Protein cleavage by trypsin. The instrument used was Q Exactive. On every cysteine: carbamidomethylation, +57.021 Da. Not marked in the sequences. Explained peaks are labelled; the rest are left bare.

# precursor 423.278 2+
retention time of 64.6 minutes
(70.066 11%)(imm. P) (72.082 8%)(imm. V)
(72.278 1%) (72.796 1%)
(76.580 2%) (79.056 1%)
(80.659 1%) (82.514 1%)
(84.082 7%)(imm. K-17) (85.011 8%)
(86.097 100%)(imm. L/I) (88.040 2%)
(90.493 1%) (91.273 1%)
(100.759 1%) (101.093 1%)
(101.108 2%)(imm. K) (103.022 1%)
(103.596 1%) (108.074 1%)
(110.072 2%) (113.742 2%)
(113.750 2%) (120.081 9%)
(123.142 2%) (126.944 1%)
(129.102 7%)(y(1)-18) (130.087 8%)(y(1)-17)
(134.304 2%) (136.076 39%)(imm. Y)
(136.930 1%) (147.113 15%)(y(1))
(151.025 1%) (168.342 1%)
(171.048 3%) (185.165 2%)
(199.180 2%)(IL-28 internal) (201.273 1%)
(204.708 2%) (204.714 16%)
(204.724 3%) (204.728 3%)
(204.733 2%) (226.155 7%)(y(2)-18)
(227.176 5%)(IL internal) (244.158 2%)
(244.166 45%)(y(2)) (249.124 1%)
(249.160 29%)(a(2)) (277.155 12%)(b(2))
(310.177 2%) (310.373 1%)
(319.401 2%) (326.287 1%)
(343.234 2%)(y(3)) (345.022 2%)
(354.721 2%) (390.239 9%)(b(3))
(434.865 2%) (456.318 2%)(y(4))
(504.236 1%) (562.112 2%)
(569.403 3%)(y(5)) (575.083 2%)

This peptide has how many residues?
7 amino acid residues.

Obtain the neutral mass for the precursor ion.
Take the m/z, subtract 1.00728, multiply what remains by 2, and you get 844.541 Da.

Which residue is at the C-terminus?
Lysine, i.e. K.

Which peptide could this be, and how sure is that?
LYILVPK [95%]

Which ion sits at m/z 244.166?
Identity of m/z 244.166: y(2) - the last 2 residues (PK), charge 1+.

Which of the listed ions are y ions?
y1, y2, y3, y4 and y5.

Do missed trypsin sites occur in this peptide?
The peptide contains none.

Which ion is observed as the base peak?
The ion at m/z 86.097 is imm. L/I, corresponding to the immonium ion of leucine or isoleucine.